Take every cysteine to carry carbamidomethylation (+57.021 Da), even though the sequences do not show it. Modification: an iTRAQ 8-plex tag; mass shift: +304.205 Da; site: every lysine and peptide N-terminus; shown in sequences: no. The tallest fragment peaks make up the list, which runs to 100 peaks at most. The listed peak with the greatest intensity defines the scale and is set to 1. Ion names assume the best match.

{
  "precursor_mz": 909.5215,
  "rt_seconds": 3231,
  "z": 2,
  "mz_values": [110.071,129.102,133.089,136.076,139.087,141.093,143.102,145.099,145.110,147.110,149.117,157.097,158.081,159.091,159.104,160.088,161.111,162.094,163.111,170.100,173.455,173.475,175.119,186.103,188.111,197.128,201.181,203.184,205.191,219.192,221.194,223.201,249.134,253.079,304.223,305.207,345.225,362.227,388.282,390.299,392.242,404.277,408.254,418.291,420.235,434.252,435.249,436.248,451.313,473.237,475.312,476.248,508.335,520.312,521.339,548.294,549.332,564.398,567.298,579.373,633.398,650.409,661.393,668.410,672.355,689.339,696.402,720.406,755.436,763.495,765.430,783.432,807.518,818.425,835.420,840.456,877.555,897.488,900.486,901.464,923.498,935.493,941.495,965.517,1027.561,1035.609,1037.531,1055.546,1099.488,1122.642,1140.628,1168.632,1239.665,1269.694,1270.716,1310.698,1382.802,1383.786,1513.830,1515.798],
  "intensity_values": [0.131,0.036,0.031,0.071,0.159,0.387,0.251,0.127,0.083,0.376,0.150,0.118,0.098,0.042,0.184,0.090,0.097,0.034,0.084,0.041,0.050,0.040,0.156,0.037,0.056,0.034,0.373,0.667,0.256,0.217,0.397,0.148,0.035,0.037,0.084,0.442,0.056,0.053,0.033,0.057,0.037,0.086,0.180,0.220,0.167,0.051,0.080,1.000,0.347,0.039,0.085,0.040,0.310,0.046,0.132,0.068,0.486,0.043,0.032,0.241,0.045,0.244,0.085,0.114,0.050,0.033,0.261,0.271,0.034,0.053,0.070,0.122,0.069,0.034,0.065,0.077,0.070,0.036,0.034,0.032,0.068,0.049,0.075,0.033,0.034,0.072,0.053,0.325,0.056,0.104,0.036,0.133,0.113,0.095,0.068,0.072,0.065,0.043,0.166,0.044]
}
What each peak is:
451.313	y1 +K
508.335	y2 +G
579.373	y3 +A
650.409	y4 +A
763.495	y5 +I
1035.609	y8 +GTN
1122.642	y9 +S
1269.694	y10 +F
1382.802	y11 +L
436.248	b1 +M
549.332	b2 +L
696.402	b3 +F
783.432	b4 +S
840.456	b5 +G
941.495	b6 +T
1055.546	b7 +N
1168.632	b8 +I
1239.665	b9 +A
1310.698	b10 +A
765.430	b4-H2O
923.498	b6-H2O
1037.531	b7-H2O
408.254	a1
521.339	a2
668.410	a3
755.436	a4
1140.628	a8
Shortlist:
#1 MLFSGTNIAAGK (prob. 99%)
Mods: only the fixed ones; Elemental formula: C67[13C]14H136N20[15N]2O22S; Calculated mass: 1817.0331 Da; Error: -2.5 ppm; Share of listed intensity explained: 38%; Bonds covered: 11 of 11; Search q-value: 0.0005; Order not shown by the fragments: none

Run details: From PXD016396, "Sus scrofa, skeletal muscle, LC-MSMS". Taxonomy: Sus scrofa domesticus. The proteins underwent trypsin digestion. Spectra from Orbitrap Fusion, fragmentation method HCD.